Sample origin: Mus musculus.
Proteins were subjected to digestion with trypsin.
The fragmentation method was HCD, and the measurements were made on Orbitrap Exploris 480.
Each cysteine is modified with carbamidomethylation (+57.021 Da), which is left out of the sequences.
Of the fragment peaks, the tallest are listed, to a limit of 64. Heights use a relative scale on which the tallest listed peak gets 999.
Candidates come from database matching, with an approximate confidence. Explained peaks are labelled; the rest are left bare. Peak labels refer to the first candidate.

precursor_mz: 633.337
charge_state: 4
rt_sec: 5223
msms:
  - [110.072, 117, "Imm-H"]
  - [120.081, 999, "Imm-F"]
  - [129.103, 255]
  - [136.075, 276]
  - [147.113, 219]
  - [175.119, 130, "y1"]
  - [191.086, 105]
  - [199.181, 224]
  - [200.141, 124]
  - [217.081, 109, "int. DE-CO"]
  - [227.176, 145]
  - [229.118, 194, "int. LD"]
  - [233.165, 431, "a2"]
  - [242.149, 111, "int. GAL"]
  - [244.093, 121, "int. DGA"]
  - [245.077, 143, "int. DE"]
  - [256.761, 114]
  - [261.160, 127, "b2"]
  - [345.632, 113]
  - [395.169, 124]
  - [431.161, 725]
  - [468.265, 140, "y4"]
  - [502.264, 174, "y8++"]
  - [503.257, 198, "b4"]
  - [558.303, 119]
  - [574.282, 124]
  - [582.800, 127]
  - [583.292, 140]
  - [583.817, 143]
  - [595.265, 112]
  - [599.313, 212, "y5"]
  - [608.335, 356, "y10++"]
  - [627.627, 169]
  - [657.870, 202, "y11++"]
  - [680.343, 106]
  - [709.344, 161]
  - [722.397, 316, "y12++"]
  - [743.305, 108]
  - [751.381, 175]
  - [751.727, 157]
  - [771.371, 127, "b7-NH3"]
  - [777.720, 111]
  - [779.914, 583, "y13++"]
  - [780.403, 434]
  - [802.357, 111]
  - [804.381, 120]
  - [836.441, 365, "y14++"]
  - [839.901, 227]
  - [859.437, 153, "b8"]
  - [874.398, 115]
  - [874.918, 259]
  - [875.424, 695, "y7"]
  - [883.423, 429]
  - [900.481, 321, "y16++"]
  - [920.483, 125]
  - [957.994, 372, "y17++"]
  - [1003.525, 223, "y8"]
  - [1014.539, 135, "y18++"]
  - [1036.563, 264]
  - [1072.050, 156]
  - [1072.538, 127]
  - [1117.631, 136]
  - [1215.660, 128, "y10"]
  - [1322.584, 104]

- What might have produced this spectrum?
  IFQNLDGALDEVVLKFEMGHVR
Match confidence: 0.99

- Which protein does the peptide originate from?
  Procollagen-lysine,2-oxoglutarate 5-dioxygenase 1 (Plod1, Q9R0E2), residues 207 to 228 (not unique: other genes encoding it, 1).

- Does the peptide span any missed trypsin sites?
  1, located after K15.

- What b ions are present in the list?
  b2, b4 and b8.